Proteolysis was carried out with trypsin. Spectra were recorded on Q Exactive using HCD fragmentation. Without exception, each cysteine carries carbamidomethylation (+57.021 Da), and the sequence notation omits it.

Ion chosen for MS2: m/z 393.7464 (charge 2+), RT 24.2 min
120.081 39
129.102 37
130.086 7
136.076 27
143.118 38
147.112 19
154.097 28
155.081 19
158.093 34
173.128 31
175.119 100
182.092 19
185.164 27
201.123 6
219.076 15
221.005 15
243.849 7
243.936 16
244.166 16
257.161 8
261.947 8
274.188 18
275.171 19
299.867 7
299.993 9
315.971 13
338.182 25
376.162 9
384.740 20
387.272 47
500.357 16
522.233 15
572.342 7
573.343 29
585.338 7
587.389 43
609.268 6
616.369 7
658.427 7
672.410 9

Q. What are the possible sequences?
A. QASIIVR
Match confidence: 99%

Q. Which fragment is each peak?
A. y1+ +R 175.119; y2+ +V 274.188; y3+ +I 387.272; y4+ +I 500.357; y5+ +S 587.389; y6+ +A 658.427; y1-NH3+ 158.093; y2-NH3+ 257.161; b2-H2O+ 182.092; precursor-H2O++ 384.740

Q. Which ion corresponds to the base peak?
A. m/z 175.119 is y1+: the last residue (R), charge 1+.

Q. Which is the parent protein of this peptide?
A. Phenylalanine--tRNA ligase beta subunit, cytoplasmic (At1g72550, Q9SGE9), residues 557 to 563; the same sequence is also encoded elsewhere (other genes: 1).

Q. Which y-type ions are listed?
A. y1, y2, y3, y4, y5 and y6.